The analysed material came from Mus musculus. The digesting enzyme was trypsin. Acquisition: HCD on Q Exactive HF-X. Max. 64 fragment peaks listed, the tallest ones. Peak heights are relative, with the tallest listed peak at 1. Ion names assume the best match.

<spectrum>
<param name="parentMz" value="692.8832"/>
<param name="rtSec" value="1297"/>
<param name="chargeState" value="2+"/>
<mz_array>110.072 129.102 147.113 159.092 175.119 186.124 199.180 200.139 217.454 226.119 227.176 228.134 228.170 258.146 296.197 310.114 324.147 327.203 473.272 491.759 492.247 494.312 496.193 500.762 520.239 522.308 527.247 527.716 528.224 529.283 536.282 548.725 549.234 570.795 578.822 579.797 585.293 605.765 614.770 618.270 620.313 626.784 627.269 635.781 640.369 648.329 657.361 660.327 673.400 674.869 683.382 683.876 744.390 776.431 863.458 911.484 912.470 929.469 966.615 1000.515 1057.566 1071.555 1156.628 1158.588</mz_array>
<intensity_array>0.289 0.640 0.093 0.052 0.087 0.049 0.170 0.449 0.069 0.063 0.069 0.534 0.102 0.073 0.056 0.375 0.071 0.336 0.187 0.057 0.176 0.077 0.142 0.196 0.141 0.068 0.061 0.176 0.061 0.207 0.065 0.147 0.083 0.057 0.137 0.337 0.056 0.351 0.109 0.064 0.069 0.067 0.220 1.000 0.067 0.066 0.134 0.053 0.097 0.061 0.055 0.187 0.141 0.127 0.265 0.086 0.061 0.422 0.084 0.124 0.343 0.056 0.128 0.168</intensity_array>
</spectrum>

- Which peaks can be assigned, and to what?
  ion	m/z
y1	175.119
y7	776.431
y8	863.458
y9	1000.515
y9^2	500.762
y10	1071.555
y10^2	536.282
y11	1158.588
y11^2	579.797
b2	227.176
b5	522.308
y9-H2O^2	491.759
y9-NH3^2	492.247
y11-H2O^2	570.795
b3-H2O	296.197
a2	199.180
a5	494.312
precursor-H2O^2	683.876
imm H	110.072

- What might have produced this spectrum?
  #1 LISAHSSLSKGER (0.99)

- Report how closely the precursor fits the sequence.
  With a calculated m/z of 692.8808, the error comes to +3.5 ppm.

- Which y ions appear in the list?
  y1, y7, y8, y9, y10 and y11.